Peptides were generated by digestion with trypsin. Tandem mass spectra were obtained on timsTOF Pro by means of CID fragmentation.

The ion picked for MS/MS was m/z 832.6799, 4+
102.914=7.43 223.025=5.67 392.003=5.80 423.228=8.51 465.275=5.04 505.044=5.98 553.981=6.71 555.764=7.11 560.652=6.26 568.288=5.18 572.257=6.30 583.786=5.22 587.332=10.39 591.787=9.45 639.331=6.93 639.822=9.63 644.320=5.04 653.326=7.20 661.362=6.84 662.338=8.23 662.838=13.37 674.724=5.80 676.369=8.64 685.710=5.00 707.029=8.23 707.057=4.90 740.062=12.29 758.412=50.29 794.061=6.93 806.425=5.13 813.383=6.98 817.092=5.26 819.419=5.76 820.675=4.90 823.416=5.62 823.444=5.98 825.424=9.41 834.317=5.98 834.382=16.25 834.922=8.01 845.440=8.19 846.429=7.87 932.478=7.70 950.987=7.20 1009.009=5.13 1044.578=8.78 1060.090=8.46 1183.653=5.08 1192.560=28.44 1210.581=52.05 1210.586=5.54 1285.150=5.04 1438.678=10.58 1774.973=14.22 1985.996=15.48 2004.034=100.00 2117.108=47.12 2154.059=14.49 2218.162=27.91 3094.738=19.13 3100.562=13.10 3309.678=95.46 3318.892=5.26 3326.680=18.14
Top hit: IITHPNFN[+0.9840]GNTLDNDIM[+15.9949]LIKLSSPATLNSR picked at isotope +1
Est. probability: 0.90
Alternative assignments: none
Chemical formula: C144H236N40O48S; Monoisotopic mass: 3325.6976 Da; Explained intensity: 56%; Cleavages seen: 15 of 29; Organism: Sus scrofa
Assignments: 661.362: y6, 758.412: y7, 845.440: y8, 423.228: y8++, 932.478: y9, 587.332: y11++, 553.981: y15+++, 1774.973: y16, 2004.034: y18, 2117.108: y19, 2218.162: y20, 740.062: y20+++, 3100.562: y28, 465.275: b4, 676.369: b6, 823.444: b7, 1210.586: b11, 662.338: b12++, 1438.678: b13, 834.382: b15++, 2154.059: b19, 1285.150: b23++, 1985.996: y18-H2O, 806.425: b7-NH3, 1192.560: b11-H2O, 653.326: b12-H2O++, 3326.680: precursor, 662.838: b12++ isotope